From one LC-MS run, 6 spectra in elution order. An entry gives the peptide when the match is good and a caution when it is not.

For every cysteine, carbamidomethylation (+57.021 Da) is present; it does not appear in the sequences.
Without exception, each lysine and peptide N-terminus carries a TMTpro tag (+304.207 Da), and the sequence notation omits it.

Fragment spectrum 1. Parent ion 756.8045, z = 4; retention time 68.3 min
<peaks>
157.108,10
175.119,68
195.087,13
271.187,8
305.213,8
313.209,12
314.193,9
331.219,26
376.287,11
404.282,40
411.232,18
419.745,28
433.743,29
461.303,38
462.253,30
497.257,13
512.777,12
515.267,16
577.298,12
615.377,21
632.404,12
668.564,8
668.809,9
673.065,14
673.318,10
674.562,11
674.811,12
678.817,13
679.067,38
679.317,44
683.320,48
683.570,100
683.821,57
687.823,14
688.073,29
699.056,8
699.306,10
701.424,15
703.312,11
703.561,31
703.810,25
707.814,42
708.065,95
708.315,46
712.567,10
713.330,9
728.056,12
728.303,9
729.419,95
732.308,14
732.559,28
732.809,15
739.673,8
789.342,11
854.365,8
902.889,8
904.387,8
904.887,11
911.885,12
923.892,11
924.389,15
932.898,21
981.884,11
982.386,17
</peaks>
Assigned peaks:
175.119: y1
331.219: y2
404.282: b1
461.303: b2
615.377: b4
729.419: b5
433.743: b6++
462.253: b7++
512.777: b8++
577.298: b9++
157.108: y1-H2O
313.209: y2-H2O
314.193: y2-NH3
515.267: y4-H3PO4
376.287: a1
701.424: a5
732.308: prec-H3PO4++++
305.213: intact tag
732.559: prec-H3PO4++++ isotope
732.809: prec-H3PO4++++ 2nd isotope
Interpretation: VGPGNHGTEGSGGERHS(+79.97)DT(+79.97)DS(+79.97)DRR
Confidence in the match: outside chance, 30%
Alternative assignments: VGPGNHGTEGS(+79.97)GGERHS(+79.97)DTDS(+79.97)DRR (outside chance, 25%); VGPGNHGTEGS(+79.97)GGERHSDT(+79.97)DS(+79.97)DRR (outside chance, 25%)
The fragments leave the site open.

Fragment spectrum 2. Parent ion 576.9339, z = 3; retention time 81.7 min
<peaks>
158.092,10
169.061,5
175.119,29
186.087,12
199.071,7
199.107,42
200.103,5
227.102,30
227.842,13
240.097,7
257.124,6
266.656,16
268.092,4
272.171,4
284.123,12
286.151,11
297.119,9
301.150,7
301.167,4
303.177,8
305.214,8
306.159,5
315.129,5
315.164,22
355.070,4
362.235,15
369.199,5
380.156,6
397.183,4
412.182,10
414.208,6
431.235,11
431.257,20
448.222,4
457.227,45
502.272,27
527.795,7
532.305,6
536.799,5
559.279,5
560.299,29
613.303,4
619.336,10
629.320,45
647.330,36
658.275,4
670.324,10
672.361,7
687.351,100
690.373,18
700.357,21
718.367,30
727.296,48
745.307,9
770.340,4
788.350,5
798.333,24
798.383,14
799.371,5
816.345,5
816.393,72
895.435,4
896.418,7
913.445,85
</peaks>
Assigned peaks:
175.119: y1
303.177: y2
431.235: y3
502.272: y4
687.351: y6
816.393: y7
913.445: y8
457.227: y8++
362.235: b1
658.275: b3
745.307: b4
816.345: b5
158.092: y1-NH3
286.151: y2-NH3
414.208: y3-NH3
613.303: y5-NH3
670.324: y6-NH3
798.383: y7-H2O
799.371: y7-NH3
895.435: y8-H2O
896.418: y8-NH3
448.222: y8-H2O++
431.257: b2-H3PO4
560.299: b3-H3PO4
647.330: b4-H3PO4
727.296: b4-H2O
718.367: b5-H3PO4
798.333: b5-H2O
788.350: a5
186.087: int(GQ)
199.107: int(PE-CO)
200.103: int(QA)
227.102: int(PE)
257.124: int(QQ)
284.123: int(PEG)
297.119: int(EGQ-H2O)
315.129: int(EGQ)
412.182: int(PEGQ)
305.214: intact tag
Interpretation: GS(+79.97)ESAPEGQAQQR
Confidence in the match: secure, 99%
Alternative assignments: none in contention
Modified residues: phosphorylation on S2
Theoretical neutral mass: 1727.7800 Da
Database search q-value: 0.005

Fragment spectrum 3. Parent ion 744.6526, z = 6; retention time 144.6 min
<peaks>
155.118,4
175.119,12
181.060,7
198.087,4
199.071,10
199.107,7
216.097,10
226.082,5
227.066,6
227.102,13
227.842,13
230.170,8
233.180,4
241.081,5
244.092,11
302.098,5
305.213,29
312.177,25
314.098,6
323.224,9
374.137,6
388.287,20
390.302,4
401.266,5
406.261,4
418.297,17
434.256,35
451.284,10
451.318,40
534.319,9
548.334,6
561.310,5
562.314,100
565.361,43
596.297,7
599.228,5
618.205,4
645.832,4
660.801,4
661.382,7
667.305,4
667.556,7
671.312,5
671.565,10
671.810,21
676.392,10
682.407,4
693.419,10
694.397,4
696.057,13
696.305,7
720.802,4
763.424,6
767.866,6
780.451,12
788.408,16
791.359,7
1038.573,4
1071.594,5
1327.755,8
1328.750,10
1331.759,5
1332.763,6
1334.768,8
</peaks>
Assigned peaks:
451.318: y1
565.361: y2
693.419: y3
780.451: y4
434.256: b1
562.314: b2
788.408: b4
548.334: y2-NH3
676.392: y3-NH3
763.424: y4-NH3
406.261: a1
534.319: a2
198.087: int(QS-H2O)
199.107: int(PE-CO)
216.097: int(QS)
226.082: int(NE-H2O)
227.102: int(PE)
244.092: int(NE)
374.137: int(PEM(+15.99))
618.205: int(PEM(+15.99)ED)
305.213: intact tag
Interpretation: EQPEM(+15.99)EDANS(+79.97)EKS(+79.97)INEENGEVS(+79.97)EDQSQNK
Confidence in the match: favoured, 65%
Alternative assignments: none in contention

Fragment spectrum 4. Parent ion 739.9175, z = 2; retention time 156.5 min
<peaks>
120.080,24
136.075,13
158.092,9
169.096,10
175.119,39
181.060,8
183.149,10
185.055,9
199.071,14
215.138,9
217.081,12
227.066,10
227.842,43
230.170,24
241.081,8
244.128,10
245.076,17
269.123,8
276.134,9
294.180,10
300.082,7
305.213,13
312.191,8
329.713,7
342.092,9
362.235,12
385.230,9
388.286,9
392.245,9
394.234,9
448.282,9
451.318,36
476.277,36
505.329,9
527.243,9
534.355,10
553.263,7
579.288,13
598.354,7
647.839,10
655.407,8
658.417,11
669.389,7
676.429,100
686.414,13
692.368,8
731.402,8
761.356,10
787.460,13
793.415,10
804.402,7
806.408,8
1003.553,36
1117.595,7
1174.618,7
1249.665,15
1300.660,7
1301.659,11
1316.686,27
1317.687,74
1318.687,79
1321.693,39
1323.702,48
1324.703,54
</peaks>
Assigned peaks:
175.119: y1
579.288: y4
692.368: y5
793.415: y6
1003.553: y8
1117.595: y9
362.235: b1
476.277: b2
686.414: b4
787.460: b5
158.092: y1-NH3
669.389: b4-NH3
448.282: a2
658.417: a4
731.402: prec-NH3++
294.180: int(PIT-H2O)
312.191: int(PIT)
120.080: imm F
305.213: intact tag
Interpretation: GNPITIFQER
Confidence in the match: secure, 99%
Alternative assignments: none in contention
Modified residues: only the fixed ones
Theoretical neutral mass: 1477.8214 Da
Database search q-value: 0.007

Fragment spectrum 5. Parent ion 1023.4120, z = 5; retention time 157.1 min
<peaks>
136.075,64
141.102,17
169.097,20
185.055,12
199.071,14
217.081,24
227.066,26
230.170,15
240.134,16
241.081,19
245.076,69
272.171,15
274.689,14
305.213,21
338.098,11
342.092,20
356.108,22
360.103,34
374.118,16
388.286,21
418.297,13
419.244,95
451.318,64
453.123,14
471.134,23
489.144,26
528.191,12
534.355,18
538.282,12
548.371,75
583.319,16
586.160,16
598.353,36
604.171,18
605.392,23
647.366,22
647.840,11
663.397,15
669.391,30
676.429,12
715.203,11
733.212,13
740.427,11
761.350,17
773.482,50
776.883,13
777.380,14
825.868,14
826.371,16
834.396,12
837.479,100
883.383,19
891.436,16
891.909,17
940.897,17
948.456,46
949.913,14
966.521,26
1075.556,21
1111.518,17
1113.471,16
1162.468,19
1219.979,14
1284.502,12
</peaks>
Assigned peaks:
451.318: y1
761.350: b7++
825.868: b8++
883.383: b9++
940.897: b10++
583.319: b5-H3PO4++
647.840: b6-H3PO4++
776.883: b8-H3PO4++
834.396: b9-H3PO4++
891.909: b10-H3PO4++
1219.979: b15-NH3++
305.213: intact tag
777.380: b8-H3PO4++ isotope
826.371: b8++ isotope
Interpretation: KEDS(+79.97)DEEEDDDSEEDEEDDEDEDEDEDEIEPAAMK as its M+1 isotope
Confidence in the match: uncertain, 60%
Alternative assignments: none in contention

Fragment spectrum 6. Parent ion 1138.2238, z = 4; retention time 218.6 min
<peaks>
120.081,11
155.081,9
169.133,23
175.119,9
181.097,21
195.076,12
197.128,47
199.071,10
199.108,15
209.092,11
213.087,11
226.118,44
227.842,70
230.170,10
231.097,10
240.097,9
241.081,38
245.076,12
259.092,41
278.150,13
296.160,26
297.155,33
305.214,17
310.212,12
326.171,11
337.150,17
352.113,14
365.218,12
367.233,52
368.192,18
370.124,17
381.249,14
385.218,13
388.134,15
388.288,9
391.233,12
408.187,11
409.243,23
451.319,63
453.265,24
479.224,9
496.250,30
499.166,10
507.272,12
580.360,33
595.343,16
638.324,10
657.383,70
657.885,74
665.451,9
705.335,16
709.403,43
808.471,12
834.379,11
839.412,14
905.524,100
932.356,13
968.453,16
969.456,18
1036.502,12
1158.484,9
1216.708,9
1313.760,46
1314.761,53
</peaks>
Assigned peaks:
451.319: y1
580.360: y2
709.403: y3
808.471: y4
905.524: y5
453.265: y5++
1216.708: y8
1313.760: y9
657.383: y9++
507.272: b2
932.356: b5
705.335: b4-H3PO4
834.379: b5-H3PO4
278.150: int(PPT-H2O)
296.160: int(PPT)
297.155: int(PQA)
310.212: int(LPV)
326.171: int(PVE)
368.192: int(PQAA)
370.124: int(EEE-H2O)
388.134: int(EEE)
409.243: int(PPTL)
496.250: int(PQAAQ)
305.214: intact tag
657.885: y9++ isotope
1314.761: y9 isotope
Interpretation: SDS(+79.97)EES(+79.97)GS(+79.97)EEEEEEEEEEQPQAAQPPTLPVEEK
Confidence in the match: probable, 85%
Alternative assignments: none in contention
Modified residues: phosphorylation on S3, phosphorylation on S6 and phosphorylation on S8
Theoretical neutral mass: 4548.8528 Da
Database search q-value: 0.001

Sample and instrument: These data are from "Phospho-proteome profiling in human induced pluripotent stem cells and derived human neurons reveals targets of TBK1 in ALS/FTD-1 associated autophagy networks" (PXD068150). Biological source: Homo sapiens. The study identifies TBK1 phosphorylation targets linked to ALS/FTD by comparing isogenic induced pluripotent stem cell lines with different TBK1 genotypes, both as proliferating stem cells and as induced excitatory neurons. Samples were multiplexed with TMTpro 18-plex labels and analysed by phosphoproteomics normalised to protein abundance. Recorded for this sample: method: TMTpro 18-plex, Orbitrap HCD MS2. The peptides come from proteins digested with trypsin. Precursors were fragmented using HCD.